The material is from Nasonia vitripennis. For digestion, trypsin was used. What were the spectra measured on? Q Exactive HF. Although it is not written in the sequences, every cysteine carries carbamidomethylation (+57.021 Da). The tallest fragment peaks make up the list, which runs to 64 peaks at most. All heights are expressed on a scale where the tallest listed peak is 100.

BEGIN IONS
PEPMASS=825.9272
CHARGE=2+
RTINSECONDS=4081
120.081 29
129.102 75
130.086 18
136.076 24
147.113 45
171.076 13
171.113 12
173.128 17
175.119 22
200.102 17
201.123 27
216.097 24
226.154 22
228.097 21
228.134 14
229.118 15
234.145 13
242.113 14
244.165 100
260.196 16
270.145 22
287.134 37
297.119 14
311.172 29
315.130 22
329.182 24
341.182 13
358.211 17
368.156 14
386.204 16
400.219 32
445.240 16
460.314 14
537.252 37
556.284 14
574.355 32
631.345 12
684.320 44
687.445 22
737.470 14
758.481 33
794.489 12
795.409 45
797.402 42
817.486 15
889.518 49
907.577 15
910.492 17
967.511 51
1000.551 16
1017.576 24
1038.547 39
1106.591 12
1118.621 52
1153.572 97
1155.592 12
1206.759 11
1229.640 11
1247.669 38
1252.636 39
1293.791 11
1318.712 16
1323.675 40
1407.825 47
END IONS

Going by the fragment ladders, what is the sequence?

With a charge of 2+, the precursor at m/z 825.9272 amounts to 1649.840 Da as a neutral molecule.

Start at 19.018 (water plus a proton) and follow the y series from the C-terminus:
y1 147.113: +128.095 = K
y2 260.196: +113.083 = L/I
y4 460.314: +200.118 = a mass that would fit L/I + S, or T + V
y5 574.355: +114.041 = N
y6 687.445: +113.090 = L/I
y7 758.481: +71.036 = A
y8 889.518: +131.037 = M
y9 1017.576: +128.058 = Q
y10 1118.621: +101.045 = T
y11 1247.669: +129.048 = E
y12 1318.712: +71.043 = A
Spacing between the final y ion and MH+: 332.14 = a gap, left open

Combined: [332.14 Da]AETQMALN[200.118 Da]LK. These steps give only the mass of each gap. Any L could be I.

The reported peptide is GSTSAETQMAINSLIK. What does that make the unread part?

GSTS accounts for the 332.14 gap (calc. 332.133).
SL accounts for the 200.118 gap (calc. 200.116).
Peptide mass: 1649.829 Da (calculated).

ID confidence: 90%
Peak assignments:
- y1-H2O, 129.10
- y1-NH3, 130.09
- y1, 147.11
- b3-H2O, 228.10
- y2, 260.20
- b4-H2O, 315.13
- int(AINS), 386.20
- y4, 460.31
- y5, 574.36
- y6, 687.45
- y7, 758.48
- y15²⁺, 797.40
- y8, 889.52
- y9-NH3, 1000.55
- y9, 1017.58
- y10, 1118.62
- y11-H2O, 1229.64
- y11, 1247.67
- y12, 1318.71
Probably co-isolated: ISQAVDAGIIFSTDSK [z=2] - b2 201.12, y2 234.15, b3 329.18, b4 400.22, y5 537.25, y6 684.32, y8 910.49, y9 967.51, y10 1038.55, y11 1153.57, y12 1252.64, y13 1323.68